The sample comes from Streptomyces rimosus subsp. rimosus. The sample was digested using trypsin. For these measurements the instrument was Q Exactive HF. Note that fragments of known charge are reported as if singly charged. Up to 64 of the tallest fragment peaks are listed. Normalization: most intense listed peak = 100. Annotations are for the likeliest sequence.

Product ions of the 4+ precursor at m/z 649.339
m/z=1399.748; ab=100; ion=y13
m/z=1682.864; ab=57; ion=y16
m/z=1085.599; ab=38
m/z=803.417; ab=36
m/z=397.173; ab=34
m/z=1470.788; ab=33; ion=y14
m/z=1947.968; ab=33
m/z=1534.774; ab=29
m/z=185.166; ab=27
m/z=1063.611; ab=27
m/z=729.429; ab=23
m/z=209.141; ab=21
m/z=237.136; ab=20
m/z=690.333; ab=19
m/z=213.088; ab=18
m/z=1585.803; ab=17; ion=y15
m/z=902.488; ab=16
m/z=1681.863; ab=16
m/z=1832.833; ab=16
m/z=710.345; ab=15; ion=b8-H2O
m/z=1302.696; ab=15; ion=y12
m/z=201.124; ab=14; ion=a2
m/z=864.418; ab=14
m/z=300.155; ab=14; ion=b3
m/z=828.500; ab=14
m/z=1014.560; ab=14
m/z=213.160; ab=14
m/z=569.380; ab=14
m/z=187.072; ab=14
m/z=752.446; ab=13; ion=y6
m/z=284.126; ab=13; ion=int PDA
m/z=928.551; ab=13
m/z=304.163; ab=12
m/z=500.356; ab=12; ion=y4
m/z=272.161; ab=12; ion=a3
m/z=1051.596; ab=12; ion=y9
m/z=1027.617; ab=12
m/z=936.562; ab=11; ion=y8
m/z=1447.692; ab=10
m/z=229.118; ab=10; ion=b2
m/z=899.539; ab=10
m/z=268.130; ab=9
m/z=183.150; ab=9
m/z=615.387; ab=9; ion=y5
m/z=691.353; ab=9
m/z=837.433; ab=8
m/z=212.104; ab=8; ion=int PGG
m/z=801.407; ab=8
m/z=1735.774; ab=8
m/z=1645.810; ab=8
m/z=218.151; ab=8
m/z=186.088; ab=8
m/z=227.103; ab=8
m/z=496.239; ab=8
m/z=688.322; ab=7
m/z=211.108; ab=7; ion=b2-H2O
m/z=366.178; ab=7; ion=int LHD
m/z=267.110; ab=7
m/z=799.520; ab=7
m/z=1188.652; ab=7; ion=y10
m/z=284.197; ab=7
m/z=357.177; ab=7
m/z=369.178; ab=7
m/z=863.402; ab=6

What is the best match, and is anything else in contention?
LDAAQAASALPDAPGGHDALHDLLVR (prob. 99%)